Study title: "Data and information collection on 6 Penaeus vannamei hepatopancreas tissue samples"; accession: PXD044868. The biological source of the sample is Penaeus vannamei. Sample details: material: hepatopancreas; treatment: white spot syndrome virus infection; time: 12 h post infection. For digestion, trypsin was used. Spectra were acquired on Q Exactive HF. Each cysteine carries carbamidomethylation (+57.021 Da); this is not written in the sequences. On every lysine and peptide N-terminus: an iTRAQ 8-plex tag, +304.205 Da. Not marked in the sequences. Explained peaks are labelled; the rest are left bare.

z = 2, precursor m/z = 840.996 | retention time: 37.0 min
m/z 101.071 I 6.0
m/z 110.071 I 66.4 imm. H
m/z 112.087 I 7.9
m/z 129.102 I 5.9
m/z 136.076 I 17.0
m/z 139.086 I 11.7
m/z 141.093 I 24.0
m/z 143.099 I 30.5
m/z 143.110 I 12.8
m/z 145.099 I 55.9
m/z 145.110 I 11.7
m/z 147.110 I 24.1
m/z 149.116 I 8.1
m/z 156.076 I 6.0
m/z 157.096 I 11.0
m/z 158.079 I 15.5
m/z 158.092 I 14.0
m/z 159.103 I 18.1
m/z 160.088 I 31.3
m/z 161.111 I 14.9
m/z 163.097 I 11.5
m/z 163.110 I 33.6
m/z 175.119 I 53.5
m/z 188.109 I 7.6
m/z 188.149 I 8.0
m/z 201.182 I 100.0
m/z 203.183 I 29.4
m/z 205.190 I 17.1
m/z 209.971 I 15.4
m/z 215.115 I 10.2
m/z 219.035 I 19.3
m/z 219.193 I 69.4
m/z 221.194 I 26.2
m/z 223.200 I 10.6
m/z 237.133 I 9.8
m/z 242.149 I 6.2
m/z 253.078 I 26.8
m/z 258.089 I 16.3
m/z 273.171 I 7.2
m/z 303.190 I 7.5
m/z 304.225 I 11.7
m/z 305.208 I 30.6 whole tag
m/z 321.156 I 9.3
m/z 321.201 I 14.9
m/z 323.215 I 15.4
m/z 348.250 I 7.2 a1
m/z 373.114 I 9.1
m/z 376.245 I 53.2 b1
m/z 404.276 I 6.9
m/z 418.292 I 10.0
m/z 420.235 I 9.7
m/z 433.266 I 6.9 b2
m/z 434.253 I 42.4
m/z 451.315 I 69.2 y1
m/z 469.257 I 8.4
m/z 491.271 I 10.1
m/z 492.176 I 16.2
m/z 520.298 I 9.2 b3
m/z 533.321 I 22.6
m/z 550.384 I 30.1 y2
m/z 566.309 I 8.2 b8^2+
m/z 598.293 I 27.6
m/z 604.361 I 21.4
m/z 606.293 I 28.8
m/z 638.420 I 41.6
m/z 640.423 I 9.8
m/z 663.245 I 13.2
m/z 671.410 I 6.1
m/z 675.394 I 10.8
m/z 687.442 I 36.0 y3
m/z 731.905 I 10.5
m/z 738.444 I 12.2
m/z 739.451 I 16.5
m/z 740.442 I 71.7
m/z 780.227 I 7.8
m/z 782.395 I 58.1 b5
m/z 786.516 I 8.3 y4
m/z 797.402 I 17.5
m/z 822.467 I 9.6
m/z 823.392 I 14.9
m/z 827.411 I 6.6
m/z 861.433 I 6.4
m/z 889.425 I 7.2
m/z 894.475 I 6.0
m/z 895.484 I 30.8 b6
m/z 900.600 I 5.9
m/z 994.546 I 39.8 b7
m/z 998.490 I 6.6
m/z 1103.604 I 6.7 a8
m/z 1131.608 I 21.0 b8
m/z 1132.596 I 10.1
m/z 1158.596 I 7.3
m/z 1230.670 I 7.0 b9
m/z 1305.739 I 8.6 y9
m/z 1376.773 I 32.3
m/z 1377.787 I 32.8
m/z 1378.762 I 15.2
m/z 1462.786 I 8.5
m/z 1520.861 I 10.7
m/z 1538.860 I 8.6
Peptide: AGSFDIVHVK [99%]
Mods: only the fixed ones
Chemical formula: C63[13C]14H125N19[15N]2O20
Calculated monoisotopic mass: 1679.9820 Da
Cleavages seen: 8 of 9
Protein: 40S ribosomal protein S4 (C7M84_008122, A0A3R7MZN0)
Residues: 202-211
Species: Penaeus vannamei
Cleavage: one end was not made by the enzyme